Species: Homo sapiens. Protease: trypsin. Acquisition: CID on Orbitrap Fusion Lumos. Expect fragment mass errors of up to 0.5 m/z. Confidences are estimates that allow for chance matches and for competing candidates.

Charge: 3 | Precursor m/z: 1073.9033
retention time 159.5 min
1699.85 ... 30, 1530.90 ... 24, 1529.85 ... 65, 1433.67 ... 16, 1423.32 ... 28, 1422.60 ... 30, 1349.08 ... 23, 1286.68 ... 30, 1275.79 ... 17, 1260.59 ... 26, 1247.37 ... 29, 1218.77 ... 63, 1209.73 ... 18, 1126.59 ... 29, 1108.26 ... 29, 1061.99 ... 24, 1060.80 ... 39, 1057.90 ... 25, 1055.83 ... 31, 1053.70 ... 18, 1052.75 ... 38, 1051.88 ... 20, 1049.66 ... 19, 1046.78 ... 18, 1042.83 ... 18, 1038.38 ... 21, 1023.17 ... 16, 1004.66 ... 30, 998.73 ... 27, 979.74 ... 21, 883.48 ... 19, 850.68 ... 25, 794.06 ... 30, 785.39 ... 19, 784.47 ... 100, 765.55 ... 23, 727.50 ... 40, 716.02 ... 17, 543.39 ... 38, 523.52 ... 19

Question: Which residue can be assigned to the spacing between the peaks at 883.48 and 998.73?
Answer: The gap is 115.25, which matches aspartate (D), residue mass 115.03.

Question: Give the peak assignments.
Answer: 523.52 is y2 +FK[+229.1629], 727.50 is y4 +GF, 784.47 is y5 +G, 883.48 is y6 +V, 998.73 is y7 +D, 1126.59 is y9 +GA, 1286.68 is y10 +C[+57.0215], 1433.67 is y11 +F, 543.39 is b3 +[+229.1629]-ISI, 1260.59 is b9, 716.02 is b11++ +GL, 1529.85 is b12 +V, 765.55 is b12++, 794.06 is b13++ +G, 1699.85 is b14 +L, 850.68 is b14++, 1218.77 is b21++, 1247.37 is b22++ +G, 1275.79 is b23++ +G, 1349.08 is b24++ +F, 1422.60 is b25++ +F, 1209.73 is b21-H2O++, 785.39 is y5 isotope, 1530.90 is b12 isotope

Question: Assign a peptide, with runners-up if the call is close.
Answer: [+229.1629]-ISIPM[+15.9949]C[+57.0215]LSLGLVGLSFC[+57.0215]GADVGGFFK[+229.1629] (very high, 99%)

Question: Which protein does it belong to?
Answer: Neutral alpha-glucosidase AB (GANAB, Q14697), residues 628 to 653.

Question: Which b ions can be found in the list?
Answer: b3, b9, b11, b12, b13, b14, b21, b22, b23, b24 and b25.

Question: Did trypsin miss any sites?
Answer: The peptide contains none.